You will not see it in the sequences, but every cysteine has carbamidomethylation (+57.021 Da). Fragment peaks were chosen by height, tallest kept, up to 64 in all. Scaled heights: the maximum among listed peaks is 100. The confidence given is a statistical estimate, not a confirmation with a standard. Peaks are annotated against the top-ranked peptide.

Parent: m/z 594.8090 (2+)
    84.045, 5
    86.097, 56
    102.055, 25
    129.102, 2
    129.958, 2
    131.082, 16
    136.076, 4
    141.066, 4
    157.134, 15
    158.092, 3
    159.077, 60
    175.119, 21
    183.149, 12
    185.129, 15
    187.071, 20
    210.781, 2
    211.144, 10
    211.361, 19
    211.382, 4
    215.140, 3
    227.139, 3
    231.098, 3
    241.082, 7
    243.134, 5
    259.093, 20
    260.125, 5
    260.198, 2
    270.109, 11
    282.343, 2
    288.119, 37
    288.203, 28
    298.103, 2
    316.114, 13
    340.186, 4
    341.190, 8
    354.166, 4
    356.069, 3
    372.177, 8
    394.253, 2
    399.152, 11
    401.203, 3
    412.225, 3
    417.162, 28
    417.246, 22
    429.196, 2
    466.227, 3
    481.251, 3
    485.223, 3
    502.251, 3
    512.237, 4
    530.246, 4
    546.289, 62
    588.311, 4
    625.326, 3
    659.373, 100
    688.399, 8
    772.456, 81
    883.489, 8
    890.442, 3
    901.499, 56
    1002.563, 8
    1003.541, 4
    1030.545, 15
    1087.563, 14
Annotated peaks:
175.119 → y1 +R
288.203 → y2 +L
417.246 → y3 +E
546.289 → y4 +E
659.373 → y5 +L
772.456 → y6 +L
901.499 → y7 +E
1030.545 → y8 +E
1087.563 → y9 +G
159.077 → b2 +TG
288.119 → b3 +E
417.162 → b4 +E
530.246 → b5 +L
158.092 → y1-NH3
883.489 → y7-H2O
141.066 → b2-H2O
270.109 → b3-H2O
399.152 → b4-H2O
512.237 → b5-H2O
625.326 → b6-H2O
131.082 → a2
260.125 → a3
502.251 → a5
187.071 → int GE
215.140 → int EL-CO
231.098 → int EE-CO
241.082 → int EE-H2O
243.134 → int EL
259.093 → int EE
298.103 → int GEE-H2O
316.114 → int GEE
354.166 → int EEL-H2O
372.177 → int EEL
429.196 → int GEEL
84.045 → imm. E-H2O
86.097 → imm. L/I
102.055 → imm. E
Peptide matches:
* TGEELLEELR [0.99]
Modified residues: none; Precursor mass error: +0.1 ppm; Share of listed intensity explained: 84%; Bonds covered: 9 of 9; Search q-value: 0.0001; Source protein: Phosphoenolpyruvate carboxylase (ppc, P74299); Residues: 444-453

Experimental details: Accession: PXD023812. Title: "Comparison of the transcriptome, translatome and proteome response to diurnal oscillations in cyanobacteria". Sample organism: Synechocystis sp. PCC 6803 substr. GT-I. The sample: strain: PCC 6803 substrain GT-I; material: cells; medium: BG-11; setting: turbidostat photobioreactor, artificial day-night light regime, 7% CO2. The protease here was trypsin. The instrument in this experiment was Q Exactive HF; ions were fragmented by HCD.